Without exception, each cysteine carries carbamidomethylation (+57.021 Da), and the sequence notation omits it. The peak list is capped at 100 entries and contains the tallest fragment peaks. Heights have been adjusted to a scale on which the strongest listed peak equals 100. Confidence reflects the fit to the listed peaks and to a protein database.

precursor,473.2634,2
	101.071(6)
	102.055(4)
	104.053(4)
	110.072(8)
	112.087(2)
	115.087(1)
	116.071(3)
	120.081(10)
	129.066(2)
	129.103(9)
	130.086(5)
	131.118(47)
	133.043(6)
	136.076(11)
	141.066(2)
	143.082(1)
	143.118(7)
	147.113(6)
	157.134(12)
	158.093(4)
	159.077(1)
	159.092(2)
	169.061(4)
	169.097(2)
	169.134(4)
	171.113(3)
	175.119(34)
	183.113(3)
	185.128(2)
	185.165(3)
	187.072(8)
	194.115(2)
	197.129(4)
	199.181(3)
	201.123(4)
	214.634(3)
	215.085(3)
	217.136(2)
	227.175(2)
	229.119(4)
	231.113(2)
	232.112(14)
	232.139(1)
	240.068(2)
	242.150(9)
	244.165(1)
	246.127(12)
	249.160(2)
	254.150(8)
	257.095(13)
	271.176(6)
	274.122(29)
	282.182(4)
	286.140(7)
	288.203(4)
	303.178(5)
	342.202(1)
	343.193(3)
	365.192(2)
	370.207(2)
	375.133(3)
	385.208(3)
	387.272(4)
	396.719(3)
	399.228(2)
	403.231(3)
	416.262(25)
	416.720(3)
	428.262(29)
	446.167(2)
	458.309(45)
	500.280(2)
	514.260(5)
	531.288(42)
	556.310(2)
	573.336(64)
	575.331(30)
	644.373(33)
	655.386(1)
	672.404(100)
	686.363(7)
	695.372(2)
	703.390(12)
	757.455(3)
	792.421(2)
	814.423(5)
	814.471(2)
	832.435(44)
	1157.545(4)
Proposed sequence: LCVDAVLR
Confidence in the match: almost certain
Mods: only the fixed ones | Error: +1.0 ppm | Share of listed intensity explained: 46% | Protein: CCT-beta (Tb11.42.0003, Q386W9) | Residues: 181-188 | Taxon: Trypanosoma brucei | Stretches of unproven order: none
Ion assignments:
  112.087 R-NH3 immonium
  133.043 C(cam) immonium
  143.118 internal-AV-CO
  158.093 y1-NH3
  159.077 internal-DA-CO
  171.113 internal-AV
  175.119 y1
  187.072 internal-DA
  246.127 a2
  271.176 y2-NH3
  274.122 b2
  286.140 internal-VDA
  288.203 y2
  375.133 internal-CVD
  385.208 internal-VDAV
  387.272 y3
  416.720 y7^2
  458.309 y4
  556.310 y5-NH3
  573.336 y5
  672.404 y6
  814.423 y7-H2O
  832.435 y7

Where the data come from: Material from Trypanosoma brucei was analysed. Conditions of this sample: material: cells; time: bloodstream form. The peptides come from proteins digested with trypsin. The instrument used was Q Exactive. The software merged each recognised isotope cluster into one peak at charge 1.